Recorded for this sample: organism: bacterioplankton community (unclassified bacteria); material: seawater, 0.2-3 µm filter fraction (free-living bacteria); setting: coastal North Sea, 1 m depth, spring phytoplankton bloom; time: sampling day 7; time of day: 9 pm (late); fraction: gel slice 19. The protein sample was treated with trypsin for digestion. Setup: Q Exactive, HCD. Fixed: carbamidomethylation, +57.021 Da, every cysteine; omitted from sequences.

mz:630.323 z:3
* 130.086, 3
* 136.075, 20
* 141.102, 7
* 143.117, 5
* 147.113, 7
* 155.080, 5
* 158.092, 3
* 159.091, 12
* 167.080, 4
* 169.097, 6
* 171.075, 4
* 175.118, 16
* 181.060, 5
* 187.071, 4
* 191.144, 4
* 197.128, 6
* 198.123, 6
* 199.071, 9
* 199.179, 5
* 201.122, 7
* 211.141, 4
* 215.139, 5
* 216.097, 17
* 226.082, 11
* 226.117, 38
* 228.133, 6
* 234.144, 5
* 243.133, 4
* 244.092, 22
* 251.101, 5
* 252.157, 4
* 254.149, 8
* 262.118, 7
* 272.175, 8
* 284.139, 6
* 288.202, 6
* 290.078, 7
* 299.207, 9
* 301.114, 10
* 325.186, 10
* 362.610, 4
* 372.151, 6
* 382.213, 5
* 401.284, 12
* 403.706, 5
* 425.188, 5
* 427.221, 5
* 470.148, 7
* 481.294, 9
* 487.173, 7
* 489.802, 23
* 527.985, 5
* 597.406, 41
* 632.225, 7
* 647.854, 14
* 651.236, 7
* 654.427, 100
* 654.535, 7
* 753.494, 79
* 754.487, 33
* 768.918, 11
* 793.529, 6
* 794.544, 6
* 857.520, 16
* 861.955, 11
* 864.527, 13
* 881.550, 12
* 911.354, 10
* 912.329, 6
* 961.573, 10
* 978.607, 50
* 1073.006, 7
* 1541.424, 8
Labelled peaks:
imm. Y	136.075
internal-GP	155.080
y1-17	158.092
y1	175.118
internal-EG	187.071
internal-PV	197.128
internal-PQ-28	198.123
a2	216.097
b2-18	226.082
internal-PQ	226.117
internal-QV	228.133
b2	244.092
internal-VGP	254.149
internal-FN	262.118
y2	288.202
y5^2	299.207
b3	301.114
internal-PQV	325.186
b4	372.151
y3	401.284
b5-17	470.148
y9-17^2	481.294
b5	487.173
y9^2	489.802
y5	597.406
b6-18	632.225
y6	654.427
y7	753.494
y8-17	864.527
y8	881.550
b8	911.354
y9-17	961.573
y9	978.607
Leading candidate: NEGADYFNPQVGPVILR
Probability: 0.99
Calculated mass: 1887.9479 Da
Explained intensity: 67%
Cleavages seen: 12 of 16